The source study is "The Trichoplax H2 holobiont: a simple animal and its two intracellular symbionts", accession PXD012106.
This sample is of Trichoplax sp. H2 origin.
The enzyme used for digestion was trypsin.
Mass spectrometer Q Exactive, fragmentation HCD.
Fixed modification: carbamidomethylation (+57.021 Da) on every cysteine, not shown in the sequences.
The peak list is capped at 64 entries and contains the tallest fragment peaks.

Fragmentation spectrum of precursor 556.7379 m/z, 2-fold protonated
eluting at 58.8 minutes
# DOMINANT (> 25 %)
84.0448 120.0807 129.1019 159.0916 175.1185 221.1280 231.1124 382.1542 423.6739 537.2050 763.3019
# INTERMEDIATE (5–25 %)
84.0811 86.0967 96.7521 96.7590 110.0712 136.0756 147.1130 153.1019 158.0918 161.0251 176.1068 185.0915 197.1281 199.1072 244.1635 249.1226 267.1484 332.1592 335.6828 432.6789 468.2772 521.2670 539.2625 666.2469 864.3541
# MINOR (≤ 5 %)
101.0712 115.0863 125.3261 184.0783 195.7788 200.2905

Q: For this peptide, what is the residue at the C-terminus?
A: Arginine, symbol R.

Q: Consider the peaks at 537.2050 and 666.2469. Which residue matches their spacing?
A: The match is glutamate (E): gap 129.0419, residue mass 129.0426.

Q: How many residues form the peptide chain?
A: Peptide length = 9 residues.

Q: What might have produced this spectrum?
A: FTTPESCDR, probability 0.99

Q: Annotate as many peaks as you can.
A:
* 763.3019 = y6
* 231.1124 = b2-H2O
* 382.1542 = y6++
* 120.0807 = imm(F)
* 175.1185 = y1
* 221.1280 = a2
* 537.2050 = y4
* 84.0448 = imm(E-H2O)
* 423.6739 = y7-H2O++
* 332.1592 = b3-H2O
* 432.6789 = y7++
* 249.1226 = b2
* 864.3541 = y7
* 199.1072 = int. TP
* 666.2469 = y5
* 158.0918 = y1-NH3

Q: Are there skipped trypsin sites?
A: None.

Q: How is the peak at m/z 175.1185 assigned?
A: m/z 175.1185: y1, the last residue (R), charge 1+.

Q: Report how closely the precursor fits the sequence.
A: theoretical_mz=556.7375; error=+0.7 ppm.